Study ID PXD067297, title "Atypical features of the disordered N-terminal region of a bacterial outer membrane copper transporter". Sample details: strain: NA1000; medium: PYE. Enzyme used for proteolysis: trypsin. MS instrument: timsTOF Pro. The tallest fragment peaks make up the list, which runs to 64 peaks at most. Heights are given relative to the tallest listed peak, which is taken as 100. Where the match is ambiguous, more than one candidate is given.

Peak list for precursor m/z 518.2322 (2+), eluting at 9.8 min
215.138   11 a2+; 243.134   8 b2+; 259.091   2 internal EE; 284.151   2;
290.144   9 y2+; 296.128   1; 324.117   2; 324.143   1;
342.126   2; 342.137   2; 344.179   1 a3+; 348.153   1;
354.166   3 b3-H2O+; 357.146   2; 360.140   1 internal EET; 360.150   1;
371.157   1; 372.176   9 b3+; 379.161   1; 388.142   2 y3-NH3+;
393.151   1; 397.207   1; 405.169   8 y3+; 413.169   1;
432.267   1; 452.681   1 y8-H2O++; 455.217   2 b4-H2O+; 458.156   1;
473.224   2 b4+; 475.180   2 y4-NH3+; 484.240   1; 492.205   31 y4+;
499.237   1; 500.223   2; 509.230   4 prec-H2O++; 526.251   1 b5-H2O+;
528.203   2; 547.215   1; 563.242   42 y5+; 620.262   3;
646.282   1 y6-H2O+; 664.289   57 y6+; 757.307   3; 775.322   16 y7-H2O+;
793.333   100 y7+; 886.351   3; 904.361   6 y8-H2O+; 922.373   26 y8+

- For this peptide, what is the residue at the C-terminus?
  Arginine, R.

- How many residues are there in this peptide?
  9 residues long.

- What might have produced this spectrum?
  LEETASDDR (99%)

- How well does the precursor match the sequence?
  theoretical_mz=518.2331; error=-1.7 ppm.

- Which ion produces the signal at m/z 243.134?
  It is b2+ at m/z 243.134: the first 2 residues (LE), charge 1+.

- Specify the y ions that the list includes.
  y2, y3, y4, y5, y6, y7 and y8.

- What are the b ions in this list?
  b2, b3 and b4.